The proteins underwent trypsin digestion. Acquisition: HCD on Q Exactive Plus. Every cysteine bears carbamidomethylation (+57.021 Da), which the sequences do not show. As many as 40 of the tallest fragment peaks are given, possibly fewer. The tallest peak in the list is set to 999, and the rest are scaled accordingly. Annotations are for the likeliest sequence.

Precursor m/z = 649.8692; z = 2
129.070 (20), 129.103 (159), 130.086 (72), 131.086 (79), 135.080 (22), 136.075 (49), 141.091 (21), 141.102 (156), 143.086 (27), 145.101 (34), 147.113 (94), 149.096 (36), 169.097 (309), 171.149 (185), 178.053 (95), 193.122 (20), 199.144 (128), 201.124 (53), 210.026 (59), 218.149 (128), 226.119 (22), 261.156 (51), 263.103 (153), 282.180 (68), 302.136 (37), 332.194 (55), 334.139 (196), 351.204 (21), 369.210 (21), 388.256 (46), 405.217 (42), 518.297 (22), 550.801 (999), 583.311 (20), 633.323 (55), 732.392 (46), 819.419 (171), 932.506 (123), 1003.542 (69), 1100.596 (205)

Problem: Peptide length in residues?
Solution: Peptide length = 13 residues.

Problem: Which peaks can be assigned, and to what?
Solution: 147.113 y(1); 261.156 y(2); 332.194 y(3); 518.297 y(5); 633.323 y(6); 732.392 y(7); 819.419 y(8); 932.506 y(9); 1003.542 y(10); 1100.596 y(11); 550.801 y(11)^2; 199.144 b(2); 129.103 y(1)-18; 130.086 y(1)-17; 171.149 a(2); 141.102 int PA-28; 169.097 int PA; 201.124 int IS; 282.180 int PAI; 302.136 int SVD; 583.311 int PAISVD

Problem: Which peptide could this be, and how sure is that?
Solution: VVPAISVDSVANK - 0.99